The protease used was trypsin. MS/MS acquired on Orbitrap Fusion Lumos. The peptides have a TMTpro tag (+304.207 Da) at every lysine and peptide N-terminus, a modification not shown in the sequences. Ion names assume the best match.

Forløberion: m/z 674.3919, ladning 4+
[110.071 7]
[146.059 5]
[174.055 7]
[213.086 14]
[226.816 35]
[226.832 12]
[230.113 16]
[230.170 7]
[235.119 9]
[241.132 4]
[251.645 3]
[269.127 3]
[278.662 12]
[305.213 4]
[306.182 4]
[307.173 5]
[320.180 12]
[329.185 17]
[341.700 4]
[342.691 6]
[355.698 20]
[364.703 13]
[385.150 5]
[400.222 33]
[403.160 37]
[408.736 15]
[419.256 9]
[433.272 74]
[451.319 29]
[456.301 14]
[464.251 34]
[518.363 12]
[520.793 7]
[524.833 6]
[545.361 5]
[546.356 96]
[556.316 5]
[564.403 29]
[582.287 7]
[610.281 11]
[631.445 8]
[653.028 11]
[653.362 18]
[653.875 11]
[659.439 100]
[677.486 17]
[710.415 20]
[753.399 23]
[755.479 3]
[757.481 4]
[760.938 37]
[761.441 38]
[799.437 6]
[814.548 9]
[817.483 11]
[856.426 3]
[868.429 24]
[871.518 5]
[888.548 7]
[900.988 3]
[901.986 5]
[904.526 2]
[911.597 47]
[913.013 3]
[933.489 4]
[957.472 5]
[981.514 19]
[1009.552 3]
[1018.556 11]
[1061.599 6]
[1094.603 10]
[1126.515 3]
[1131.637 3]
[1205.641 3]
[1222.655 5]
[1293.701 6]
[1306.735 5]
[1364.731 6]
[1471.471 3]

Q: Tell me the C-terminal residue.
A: K = lysine.

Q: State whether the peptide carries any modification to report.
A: Yes (oxidation to kynurenine on W6).

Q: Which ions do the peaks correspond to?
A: 451.319 y1 | 564.403 y2 | 677.486 y3 | 814.548 y4 | 911.597 y5 | 456.301 y5²⁺ | 524.833 y6²⁺ | 1306.735 y8 | 653.875 y8²⁺ | 710.415 y9²⁺ | 760.938 y10²⁺ | 817.483 y11²⁺ | 1018.556 y14²⁺ | 1131.637 y16²⁺ | 433.272 b1 | 546.356 b2 | 659.439 b3 | 871.518 b5 | 1061.599 b6 | 518.363 a2 | 631.445 a3 | 213.086 internal-PD | 235.119 internal-HP | 403.160 internal-PDW[Trp->Kynurenin] | 110.071 immonium H | 305.213 intact tag | 761.441 y10²⁺ 13C

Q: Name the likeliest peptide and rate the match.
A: QILPDW[Trp->Kynurenin]LTIEEHPHLLK
Assignment confidence: 90%

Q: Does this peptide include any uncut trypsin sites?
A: None present.

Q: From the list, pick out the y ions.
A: y1, y2, y3, y4, y5, y6, y8, y9, y10, y11, y14 and y16.

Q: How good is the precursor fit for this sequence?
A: m/z (calc) = 674.3923; error = -0.6 ppm.

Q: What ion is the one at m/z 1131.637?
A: The peak at m/z 1131.637 is y16²⁺: the last 16 residues (ILPDWLTIEEHPHLLK), charge 2+.